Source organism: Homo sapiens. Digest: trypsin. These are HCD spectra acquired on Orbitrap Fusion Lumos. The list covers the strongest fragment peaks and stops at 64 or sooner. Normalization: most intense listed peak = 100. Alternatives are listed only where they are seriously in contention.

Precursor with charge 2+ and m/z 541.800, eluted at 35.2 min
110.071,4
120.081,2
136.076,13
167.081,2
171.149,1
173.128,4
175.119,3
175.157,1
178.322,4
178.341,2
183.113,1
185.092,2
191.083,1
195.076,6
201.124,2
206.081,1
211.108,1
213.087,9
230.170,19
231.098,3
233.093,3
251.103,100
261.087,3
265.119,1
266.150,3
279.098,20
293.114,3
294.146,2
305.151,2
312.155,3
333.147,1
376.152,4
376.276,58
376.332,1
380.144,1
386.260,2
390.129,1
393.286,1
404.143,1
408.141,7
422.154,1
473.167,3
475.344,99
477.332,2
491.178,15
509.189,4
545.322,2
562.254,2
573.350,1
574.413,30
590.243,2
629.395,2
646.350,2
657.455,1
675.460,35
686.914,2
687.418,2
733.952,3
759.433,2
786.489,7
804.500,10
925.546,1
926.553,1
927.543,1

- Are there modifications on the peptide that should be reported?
  Yes, this peptide carries a TMT 6/10/11-plex tag on K7.

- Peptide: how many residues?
  Number of residues: 7.

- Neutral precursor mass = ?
  The neutral mass is 1081.585 Da, from (m/z − 1.00728) × 2.

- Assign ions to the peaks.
  y1 (376.276), y2 (475.344), y3 (574.413), y4 (675.460), y5 (804.500), b2 (279.098), b3 (408.141), b4 (509.189), y4-H2O (657.455), y5-H2O (786.489), b2-H2O (261.087), b3-H2O (390.129), b4-H2O (491.178), b5-H2O (590.243), a2 (251.103), a3 (380.144), internal-TV-CO (173.128), internal-TV-H2O (183.113), internal-TV (201.124), internal-ET-H2O (213.087), internal-ET (231.098), internal-YE-CO (265.119), internal-YE (293.114), imm. Y (136.076), cleaved tag (230.170)

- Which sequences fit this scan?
  DYETVVK[TMT6plex]
ID confidence: very strong

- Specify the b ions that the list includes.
  b2, b3 and b4.

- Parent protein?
  Serine/threonine-protein phosphatase 5 (PPP5C, P53041), residues 118 to 124.

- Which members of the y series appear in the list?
  y1, y2, y3, y4 and y5.